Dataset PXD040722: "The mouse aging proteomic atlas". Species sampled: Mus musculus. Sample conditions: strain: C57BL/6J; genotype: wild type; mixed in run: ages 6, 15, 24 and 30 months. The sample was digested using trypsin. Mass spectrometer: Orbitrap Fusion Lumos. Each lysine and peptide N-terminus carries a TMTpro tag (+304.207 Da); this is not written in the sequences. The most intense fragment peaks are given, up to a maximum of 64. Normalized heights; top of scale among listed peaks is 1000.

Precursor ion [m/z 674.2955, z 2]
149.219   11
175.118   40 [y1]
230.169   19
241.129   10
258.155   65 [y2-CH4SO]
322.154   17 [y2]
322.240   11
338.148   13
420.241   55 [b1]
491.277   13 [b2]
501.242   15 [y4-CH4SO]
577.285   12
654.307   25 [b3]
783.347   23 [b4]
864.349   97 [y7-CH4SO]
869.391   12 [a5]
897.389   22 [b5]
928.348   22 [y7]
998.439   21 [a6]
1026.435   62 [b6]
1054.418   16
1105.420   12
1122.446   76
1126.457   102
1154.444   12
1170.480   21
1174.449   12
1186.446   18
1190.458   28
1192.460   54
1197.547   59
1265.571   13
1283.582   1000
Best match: DAM(+31.99)ENEM(+15.99)R (prob. 40%) / something unlisted (prob. 60%)
Precursor neutral mass: 1346.576 Da